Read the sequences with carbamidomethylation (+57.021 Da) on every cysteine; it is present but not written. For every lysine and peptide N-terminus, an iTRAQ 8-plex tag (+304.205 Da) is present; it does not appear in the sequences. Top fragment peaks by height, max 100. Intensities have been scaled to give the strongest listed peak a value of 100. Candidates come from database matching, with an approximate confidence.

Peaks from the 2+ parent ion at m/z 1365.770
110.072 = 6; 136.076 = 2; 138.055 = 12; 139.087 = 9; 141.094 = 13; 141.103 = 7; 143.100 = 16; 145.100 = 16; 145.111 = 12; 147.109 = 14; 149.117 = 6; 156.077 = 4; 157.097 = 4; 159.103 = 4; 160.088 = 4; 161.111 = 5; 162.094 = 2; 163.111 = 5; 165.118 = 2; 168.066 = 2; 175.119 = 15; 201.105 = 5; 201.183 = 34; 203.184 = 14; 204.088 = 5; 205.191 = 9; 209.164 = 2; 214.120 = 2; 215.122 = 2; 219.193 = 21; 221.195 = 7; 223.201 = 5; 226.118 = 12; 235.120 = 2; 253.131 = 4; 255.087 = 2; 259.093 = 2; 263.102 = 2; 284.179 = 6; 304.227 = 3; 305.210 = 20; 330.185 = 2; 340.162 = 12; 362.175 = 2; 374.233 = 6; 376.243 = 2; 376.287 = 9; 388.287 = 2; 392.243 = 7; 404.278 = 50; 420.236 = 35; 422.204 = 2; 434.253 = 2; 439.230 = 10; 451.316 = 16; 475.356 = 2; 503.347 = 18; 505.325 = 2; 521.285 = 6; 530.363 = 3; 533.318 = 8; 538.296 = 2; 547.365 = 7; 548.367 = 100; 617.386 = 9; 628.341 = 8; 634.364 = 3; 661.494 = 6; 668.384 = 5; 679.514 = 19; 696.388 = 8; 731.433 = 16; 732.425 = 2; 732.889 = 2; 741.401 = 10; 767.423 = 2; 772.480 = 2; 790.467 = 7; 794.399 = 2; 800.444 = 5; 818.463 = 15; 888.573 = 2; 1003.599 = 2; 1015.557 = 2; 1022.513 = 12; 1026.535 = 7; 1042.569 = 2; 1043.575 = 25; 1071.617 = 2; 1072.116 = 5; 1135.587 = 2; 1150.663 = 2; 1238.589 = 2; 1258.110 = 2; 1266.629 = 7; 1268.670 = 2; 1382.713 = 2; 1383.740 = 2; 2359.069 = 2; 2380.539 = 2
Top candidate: VVNNSPQPQNVVFDVQIPK - 0.99
Chemical formula: C109[13C]14H200N32[15N]2O35
Calculated mass: 2729.5326 Da
Intensity explained: 40%
Cleavages seen: 13 of 18
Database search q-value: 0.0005
Organism: Homo sapiens
Stretches of unproven order: P6-Q7, P8-Q9, V15-I17
Peak labels:
m/z 305.210: cleaved tag
m/z 340.162: internal PQN
m/z 376.287: a1
m/z 404.278: b1
m/z 439.230: internal PQNV
m/z 451.316: y1
m/z 475.356: a2
m/z 503.347: b2
m/z 538.296: internal PQNVV
m/z 548.367: y2
m/z 617.386: b3
m/z 731.433: b4
m/z 772.480: y4-NH3
m/z 790.467: a5
m/z 800.444: b5-H2O
m/z 818.463: b5
m/z 888.573: y5
m/z 1003.599: y6
m/z 1026.535: b7-NH3
m/z 1043.575: b7
m/z 1150.663: y7
m/z 1268.670: b9
m/z 1382.713: b10

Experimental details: The sample was sourced from Homo sapiens. The study looks for proteins that differ in uterosacral ligament connective tissue between women with pelvic organ prolapse and control women. Tissue from four prolapse patients and four controls was labelled with iTRAQ, and the labelled samples were pooled and analysed together; candidates were checked by western blot. The sample: material: uterosacral ligament connective tissue. Digestion enzyme: trypsin. Instrument = Q Exactive.